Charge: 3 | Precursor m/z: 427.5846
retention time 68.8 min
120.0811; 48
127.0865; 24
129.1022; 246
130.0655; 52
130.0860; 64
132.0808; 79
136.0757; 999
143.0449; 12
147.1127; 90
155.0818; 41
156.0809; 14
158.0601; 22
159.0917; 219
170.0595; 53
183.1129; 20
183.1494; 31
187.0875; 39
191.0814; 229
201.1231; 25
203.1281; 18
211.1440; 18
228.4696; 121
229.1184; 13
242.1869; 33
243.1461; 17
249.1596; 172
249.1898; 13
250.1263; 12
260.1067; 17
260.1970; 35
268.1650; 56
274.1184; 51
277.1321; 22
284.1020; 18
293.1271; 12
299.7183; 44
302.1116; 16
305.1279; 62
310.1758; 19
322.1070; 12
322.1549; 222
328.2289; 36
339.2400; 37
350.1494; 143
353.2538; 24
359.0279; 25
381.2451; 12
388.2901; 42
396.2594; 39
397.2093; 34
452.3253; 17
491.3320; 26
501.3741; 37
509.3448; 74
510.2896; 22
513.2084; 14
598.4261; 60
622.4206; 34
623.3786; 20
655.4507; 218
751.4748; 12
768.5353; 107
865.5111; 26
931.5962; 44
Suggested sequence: YWYLGPLKIK [99%]
Modifications: none | Error: -0.7 ppm | Explained intensity: 66% | Backbone bonds with an ion: 8 of 9 | Taxon: Homo sapiens | Residues the ladder does not order: Y1-W2
Fragment ions:
- y1, 147.1127
- y2, 260.1970
- y3, 388.2901
- y4, 501.3741
- y5, 598.4261
- y5++, 299.7183
- y6, 655.4507
- y6++, 328.2289
- y7, 768.5353
- y8, 931.5962
- b2, 350.1494
- b3, 513.2084
- y1-H2O, 129.1022
- y1-NH3, 130.0860
- y2-H2O, 242.1869
- a2, 322.1549
- int(GP-CO), 127.0865
- int(GP), 155.0818
- int(PL-CO), 183.1494
- int(PL), 211.1440
- int(LGP), 268.1650
- int(PLK), 339.2400
- int(GPLK), 396.2594
- int(PLKI), 452.3253
- immonium Y, 136.0757
- immonium W, 159.0917

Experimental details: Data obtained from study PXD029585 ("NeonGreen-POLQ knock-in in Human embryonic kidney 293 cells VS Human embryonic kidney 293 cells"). Organism(s): Homo sapiens. Sample details: strain: HEK-293T; material: nuclear extract; extract: mNeonGreen-Trap immunoprecipitation. Protease: trypsin. Acquired on Orbitrap Exploris 480 with HCD.